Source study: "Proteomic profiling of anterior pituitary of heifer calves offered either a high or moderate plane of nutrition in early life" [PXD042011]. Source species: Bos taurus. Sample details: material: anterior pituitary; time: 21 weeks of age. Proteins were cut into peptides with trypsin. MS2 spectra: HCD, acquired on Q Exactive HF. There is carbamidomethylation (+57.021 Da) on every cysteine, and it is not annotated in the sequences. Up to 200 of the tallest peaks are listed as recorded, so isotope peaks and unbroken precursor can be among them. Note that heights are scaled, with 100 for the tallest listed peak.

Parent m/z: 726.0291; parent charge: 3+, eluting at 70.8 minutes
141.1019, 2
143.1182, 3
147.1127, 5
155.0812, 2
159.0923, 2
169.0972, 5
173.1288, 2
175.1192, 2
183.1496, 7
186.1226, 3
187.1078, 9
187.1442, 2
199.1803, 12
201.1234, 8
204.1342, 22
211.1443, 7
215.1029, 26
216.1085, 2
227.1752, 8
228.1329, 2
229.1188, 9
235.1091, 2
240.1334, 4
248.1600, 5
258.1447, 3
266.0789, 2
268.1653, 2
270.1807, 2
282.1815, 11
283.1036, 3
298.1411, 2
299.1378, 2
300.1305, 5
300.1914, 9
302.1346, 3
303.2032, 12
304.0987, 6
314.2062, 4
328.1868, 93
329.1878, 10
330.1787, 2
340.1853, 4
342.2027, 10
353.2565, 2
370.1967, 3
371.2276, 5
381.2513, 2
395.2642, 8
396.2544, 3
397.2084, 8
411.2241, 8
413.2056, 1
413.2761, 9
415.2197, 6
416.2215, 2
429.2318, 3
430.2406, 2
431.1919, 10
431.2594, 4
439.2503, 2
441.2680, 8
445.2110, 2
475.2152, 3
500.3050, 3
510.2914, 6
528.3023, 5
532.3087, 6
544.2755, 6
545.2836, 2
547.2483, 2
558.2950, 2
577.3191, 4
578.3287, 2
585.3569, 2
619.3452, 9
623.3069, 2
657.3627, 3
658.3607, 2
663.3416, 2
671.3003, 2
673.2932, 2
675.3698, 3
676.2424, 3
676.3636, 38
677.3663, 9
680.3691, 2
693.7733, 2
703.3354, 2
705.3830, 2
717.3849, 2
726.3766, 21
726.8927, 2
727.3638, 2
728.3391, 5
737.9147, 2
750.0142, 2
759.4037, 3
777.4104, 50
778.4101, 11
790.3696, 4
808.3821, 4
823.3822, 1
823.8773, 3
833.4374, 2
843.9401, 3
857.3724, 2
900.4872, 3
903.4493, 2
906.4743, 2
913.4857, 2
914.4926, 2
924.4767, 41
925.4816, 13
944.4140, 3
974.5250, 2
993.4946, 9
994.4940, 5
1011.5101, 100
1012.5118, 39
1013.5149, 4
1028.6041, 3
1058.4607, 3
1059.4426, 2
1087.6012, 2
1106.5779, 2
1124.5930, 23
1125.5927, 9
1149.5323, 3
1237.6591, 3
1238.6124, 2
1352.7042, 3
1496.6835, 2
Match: NGQPLAVPLEVNSEGYMTTR (confidence 0.90)
Theoretical neutral mass: 2175.0630 Da
Mass error: +1.1 ppm
Intensity explained: 10%
Bonds covered: 8 of 19
Protein: Basal cell adhesion molecule (BCAM, Q9MZ08)
Stretches of unproven order: N1-Q3, P4-V7, L9-V11, G15-T19
Peak labels:
175.1192  y1
283.1036  b3-NH3
300.1305  b3
663.3416  b7-NH3
680.3691  b7
728.3391  y6
759.4037  b8-H2O
777.4104  b8
778.4101  b8 13C
857.3724  y7
944.4140  y8
1058.4607  y9
1496.6835  y13
Looks chimeric with: VDLLSFTGSTQVGK/2 at m/z 726.39, with y1 147.1127, y2 204.1342, b2 215.1029, y3 303.2032, b3 328.1868, y4 431.2594, b4 441.2680, b5 528.3023, y5 532.3087, y6 619.3452, b6 675.3698, y7 676.3636, b8 833.4374, y9 924.4767, y10 1011.5101, y11 1124.5930, y13 1352.7042